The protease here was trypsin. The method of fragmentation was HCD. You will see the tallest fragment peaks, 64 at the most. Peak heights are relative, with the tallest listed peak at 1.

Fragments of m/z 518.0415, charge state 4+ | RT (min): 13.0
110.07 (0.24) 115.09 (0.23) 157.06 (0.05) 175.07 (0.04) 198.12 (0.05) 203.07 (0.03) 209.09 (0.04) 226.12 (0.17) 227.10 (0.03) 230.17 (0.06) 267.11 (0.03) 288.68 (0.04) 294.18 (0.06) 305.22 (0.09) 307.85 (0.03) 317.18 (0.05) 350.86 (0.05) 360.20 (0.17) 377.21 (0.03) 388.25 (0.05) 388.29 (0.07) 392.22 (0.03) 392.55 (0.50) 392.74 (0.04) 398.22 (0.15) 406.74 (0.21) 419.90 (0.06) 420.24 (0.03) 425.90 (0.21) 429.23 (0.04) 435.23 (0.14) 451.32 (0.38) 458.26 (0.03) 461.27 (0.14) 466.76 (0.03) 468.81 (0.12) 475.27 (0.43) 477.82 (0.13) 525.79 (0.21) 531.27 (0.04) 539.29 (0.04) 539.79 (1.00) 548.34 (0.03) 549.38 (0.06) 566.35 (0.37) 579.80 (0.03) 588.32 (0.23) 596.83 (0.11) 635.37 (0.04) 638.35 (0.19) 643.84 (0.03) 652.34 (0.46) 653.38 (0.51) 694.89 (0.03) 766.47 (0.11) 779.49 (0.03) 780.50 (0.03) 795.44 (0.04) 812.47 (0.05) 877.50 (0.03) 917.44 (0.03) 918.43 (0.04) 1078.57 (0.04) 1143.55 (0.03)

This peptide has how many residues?
A total of 12 residues.

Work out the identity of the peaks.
[(451.32, "y1"), (566.35, "y2"), (653.38, "y3"), (766.47, "y4"), (419.90, "y8 3+"), (420.24, "b1"), (288.68, "b2 2+"), (812.47, "b4"), (406.74, "b4 2+"), (475.27, "b5 2+"), (317.18, "b5 3+"), (1078.57, "b6"), (539.79, "b6 2+"), (360.20, "b6 3+"), (588.32, "b7 2+"), (392.55, "b7 3+"), (652.34, "b8 2+"), (435.23, "b8 3+"), (548.34, "y2-H2O"), (635.37, "y3-H2O"), (877.50, "y5-NH3"), (795.44, "b4-NH3"), (398.22, "b4-NH3 2+"), (466.76, "b5-NH3 2+"), (531.27, "b6-NH3 2+"), (579.80, "b7-NH3 2+"), (643.84, "b8-NH3 2+"), (175.07, "SD-CO internal"), (198.12, "PQ-CO internal"), (203.07, "SD internal"), (209.09, "EP-H2O internal"), (226.12, "PQ internal"), (227.10, "EP internal"), (267.11, "HE internal"), (110.07, "imm(H)"), (305.22, "intact tag")]

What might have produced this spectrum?
#1 (tmtpro)-DRVHHEPQLSDK(tmtpro): 0.99